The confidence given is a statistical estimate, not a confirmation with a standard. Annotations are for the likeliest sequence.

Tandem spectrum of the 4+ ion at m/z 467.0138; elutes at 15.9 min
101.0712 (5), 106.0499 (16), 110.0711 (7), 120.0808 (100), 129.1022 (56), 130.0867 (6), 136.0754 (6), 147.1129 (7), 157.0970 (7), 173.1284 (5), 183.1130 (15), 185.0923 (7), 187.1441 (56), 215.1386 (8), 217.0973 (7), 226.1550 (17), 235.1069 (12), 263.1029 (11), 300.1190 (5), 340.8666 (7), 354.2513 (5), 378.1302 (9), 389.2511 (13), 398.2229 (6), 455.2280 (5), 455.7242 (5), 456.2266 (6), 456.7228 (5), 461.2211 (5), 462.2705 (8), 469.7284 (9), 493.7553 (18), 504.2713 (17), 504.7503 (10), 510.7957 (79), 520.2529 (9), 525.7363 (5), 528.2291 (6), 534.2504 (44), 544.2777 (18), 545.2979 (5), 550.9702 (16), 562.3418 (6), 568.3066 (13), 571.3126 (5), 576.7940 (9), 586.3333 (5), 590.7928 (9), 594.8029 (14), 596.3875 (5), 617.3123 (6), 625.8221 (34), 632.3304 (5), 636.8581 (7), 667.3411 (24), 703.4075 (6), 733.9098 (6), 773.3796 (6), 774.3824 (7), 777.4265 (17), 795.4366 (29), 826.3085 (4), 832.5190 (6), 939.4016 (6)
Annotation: 147.11 y1 +K, 596.39 y5, 832.52 y7 +HV, 562.34 y9 2+ +YK, 733.91 y12 2+ +DID, 777.43 y13 2+ +S, 550.97 y14 3+ +P, 215.14 b2 +TI, 129.10 y1-H2O, 130.09 y1-NH3, 576.79 b10-H2O 2+, 187.14 a2, 110.07 H immonium, 136.08 Y immonium
Peptide: TIPSDIDYKHVHALKK, 90%
Mass error: +2.9 ppm | Explained intensity: 24% | Observed mass: 1864.026 Da | Order not fixed by the main ion series: T1-I2, D5-D7, Y8-K9, H10-V11, H12-K15

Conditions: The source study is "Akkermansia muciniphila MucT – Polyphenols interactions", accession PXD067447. Organism: Akkermansia muciniphila ATCC BAA-835. Sample conditions: strain: MucT (ATCC BAA-835); material: cells; medium: basal medium; treatment: vehicle control; time: 12 h. enzyme=trypsin. Fragment spectra were generated by HCD and measured on Orbitrap Exploris 480.